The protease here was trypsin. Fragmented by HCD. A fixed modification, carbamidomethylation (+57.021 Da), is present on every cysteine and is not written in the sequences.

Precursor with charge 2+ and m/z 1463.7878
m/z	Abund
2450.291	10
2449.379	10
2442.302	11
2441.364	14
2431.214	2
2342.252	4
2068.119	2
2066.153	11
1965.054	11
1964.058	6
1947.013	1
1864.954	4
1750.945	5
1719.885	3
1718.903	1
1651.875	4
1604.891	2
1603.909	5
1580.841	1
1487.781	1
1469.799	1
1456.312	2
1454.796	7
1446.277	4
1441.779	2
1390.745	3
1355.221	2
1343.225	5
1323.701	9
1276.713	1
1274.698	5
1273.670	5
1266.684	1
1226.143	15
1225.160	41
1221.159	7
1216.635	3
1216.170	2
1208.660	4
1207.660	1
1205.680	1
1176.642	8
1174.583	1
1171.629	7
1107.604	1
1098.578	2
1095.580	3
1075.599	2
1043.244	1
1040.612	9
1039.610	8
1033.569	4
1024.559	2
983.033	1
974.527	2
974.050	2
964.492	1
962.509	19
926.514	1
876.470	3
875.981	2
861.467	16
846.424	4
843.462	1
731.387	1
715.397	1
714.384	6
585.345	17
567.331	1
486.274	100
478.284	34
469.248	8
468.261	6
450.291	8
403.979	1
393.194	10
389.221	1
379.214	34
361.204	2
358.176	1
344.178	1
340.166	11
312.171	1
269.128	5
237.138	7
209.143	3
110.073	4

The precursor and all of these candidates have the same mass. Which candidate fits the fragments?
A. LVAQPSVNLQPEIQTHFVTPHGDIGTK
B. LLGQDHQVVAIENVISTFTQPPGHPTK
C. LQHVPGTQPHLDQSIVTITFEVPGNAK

Answer: C

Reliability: confident
Labelled peaks:
immonium H: 110.07
internal HV-28: 209.14
internal HV: 237.14
internal PGN: 269.13
internal PGNA: 340.17
b3-18: 361.20
b3: 379.21
y4: 389.22
a4: 450.29
y5-17: 469.25
b4: 478.28
y5: 486.27
y6: 585.35
y7: 714.38
b7-18: 715.40
b8-18: 843.46
b8: 861.47
b16^2+: 875.98
b17^2+: 926.51
y9: 962.51
b18-18^2+: 974.05
b18-17^2+: 974.53
b18^2+: 983.03
b19-18^2+: 1024.56
b19^2+: 1033.57
y10: 1075.60
b10: 1095.58
b20-17^2+: 1098.58
b21^2+: 1171.63
y11: 1176.64
b11: 1208.66
y23-18^2+: 1216.17
y23-17^2+: 1216.64
b22^2+: 1221.16
y23^2+: 1225.16
y24^2+: 1274.70
b12: 1323.70
y25^2+: 1343.23
b25^2+: 1355.22
b26^2+: 1390.75
parent-18^2+: 1454.80
y15: 1603.91
b15: 1651.88
y16: 1718.90
b16: 1750.95
b19: 2066.15
b21: 2342.25